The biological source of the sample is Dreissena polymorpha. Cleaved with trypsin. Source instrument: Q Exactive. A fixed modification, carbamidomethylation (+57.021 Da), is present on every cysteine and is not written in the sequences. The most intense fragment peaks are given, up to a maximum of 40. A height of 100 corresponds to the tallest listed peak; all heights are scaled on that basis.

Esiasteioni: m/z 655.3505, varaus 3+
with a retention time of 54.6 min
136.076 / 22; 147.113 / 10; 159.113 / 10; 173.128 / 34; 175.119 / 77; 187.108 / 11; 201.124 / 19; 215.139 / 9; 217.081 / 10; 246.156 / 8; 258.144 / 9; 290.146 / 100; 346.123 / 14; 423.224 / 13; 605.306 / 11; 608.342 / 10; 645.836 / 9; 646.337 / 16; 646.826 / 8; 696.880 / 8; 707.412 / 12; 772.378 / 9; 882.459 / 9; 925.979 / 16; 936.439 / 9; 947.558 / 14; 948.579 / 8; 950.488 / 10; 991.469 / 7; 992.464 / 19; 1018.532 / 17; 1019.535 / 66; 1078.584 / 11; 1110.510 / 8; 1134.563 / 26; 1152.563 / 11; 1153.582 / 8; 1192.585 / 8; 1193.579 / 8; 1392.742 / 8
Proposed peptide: LSEEINSLKQDVGKFEK (very strong, 99%)
Mods: none; Elemental formula: C86H142N22O30; Monoisotopic mass: 1963.0262 Da; Precursor error: +1.8 ppm; Share of listed intensity explained: 26%; Bonds covered: 9 of 16; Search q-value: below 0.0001; Source protein: Mitochondria-eating protein (DPMN_104258, A0A9D4HCR6); Protein's organism: Dreissena polymorpha; Order not shown by the fragments: E3-I5, N6-L8, Q10-D11, G13-K14, F15-E16
Labelled peaks: y1 = 147.113 | a2 = 173.128 | b2 = 201.124 | y2-H2O = 258.144 | int SEE = 346.123 | y3 = 423.224 | y5 = 608.342 | y12^2+ = 696.880 | y6 = 707.412 | y15^2+ = 882.459 | y16^2+ = 925.979 | y8 = 950.488 | y9 = 1078.584 | y12 = 1392.742